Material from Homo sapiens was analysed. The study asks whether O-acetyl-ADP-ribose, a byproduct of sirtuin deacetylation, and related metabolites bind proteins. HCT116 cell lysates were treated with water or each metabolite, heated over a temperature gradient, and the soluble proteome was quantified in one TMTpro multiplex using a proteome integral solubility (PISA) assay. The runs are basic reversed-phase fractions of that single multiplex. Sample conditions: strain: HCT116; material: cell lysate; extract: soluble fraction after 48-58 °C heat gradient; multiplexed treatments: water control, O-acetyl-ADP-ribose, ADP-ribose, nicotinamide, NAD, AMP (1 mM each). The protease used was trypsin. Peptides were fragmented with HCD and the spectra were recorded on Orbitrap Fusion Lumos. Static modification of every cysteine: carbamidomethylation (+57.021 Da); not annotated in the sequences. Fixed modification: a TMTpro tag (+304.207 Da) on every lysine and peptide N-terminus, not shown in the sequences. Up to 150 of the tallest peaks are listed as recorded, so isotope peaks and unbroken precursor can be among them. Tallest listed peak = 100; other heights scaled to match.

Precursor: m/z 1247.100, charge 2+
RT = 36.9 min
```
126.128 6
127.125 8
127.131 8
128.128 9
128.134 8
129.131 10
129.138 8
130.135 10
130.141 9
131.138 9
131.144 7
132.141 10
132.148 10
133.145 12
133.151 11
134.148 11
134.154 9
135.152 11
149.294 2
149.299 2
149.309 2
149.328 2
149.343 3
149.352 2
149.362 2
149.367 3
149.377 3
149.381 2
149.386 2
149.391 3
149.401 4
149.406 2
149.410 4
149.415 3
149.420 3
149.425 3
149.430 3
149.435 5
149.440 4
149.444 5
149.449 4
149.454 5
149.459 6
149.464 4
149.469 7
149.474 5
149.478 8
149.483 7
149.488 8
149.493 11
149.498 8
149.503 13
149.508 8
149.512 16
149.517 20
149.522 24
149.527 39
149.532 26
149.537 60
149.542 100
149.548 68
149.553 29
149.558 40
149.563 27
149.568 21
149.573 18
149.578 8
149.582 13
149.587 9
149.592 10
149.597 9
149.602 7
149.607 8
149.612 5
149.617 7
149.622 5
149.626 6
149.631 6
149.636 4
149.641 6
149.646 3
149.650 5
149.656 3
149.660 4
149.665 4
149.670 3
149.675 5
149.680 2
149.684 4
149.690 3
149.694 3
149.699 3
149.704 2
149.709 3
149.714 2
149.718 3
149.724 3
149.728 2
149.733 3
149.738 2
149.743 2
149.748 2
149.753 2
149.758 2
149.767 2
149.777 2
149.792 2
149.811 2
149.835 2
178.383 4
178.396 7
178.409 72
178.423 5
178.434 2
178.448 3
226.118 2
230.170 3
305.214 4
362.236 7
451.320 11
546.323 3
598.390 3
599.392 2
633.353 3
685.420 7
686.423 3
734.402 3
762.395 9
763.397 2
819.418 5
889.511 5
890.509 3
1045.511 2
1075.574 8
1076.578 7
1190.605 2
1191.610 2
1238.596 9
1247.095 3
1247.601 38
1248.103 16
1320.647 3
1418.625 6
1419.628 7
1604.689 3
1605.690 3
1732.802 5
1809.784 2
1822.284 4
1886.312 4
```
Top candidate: GPSSEGPEEEDGEGFSFK
How sure: probable
Runners-up: none in contention
Molecular formula: C96[13C]14H163N21[15N]4O40 | Share of listed intensity explained: 22% | Cleavages seen: 12 of 17 | Protein: Matrix-remodeling-associated protein 7 (MXRA7, P84157) | Residues: 125-142 | Species: Homo sapiens | Order not shown by the fragments: P2-S3, P7-E8, G12-E13, G14-F15
What each peak is:
| m/z | ion |
|---|---|
| 126.128 | reporter |
| 127.125 | reporter |
| 127.131 | reporter |
| 128.128 | reporter |
| 128.134 | reporter |
| 129.131 | reporter |
| 129.138 | reporter |
| 130.135 | reporter |
| 130.141 | reporter |
| 131.138 | reporter |
| 131.144 | reporter |
| 132.141 | reporter |
| 132.148 | reporter |
| 133.145 | reporter |
| 133.151 | reporter |
| 134.148 | reporter |
| 134.154 | reporter |
| 135.152 | reporter |
| 305.214 | intact tag |
| 362.236 | b1 |
| 451.320 | y1 |
| 546.323 | b3 |
| 598.390 | y2 |
| 599.392 | y2 13C |
| 633.353 | b4 |
| 685.420 | y3 |
| 686.423 | y3 13C |
| 734.402 | a5 |
| 762.395 | b5 |
| 763.397 | b5 13C |
| 819.418 | b6 |
| 889.511 | y5 |
| 890.509 | y5 13C |
| 1045.511 | b8 |
| 1075.574 | y7 |
| 1076.578 | y7 13C |
| 1190.605 | y8 |
| 1191.610 | y8 13C |
| 1238.596 | precursor-NH3++ |
| 1247.095 | precursor++ |
| 1418.625 | b11 |
| 1419.628 | b11 13C |
| 1604.689 | b13 |
| 1605.690 | b13 13C |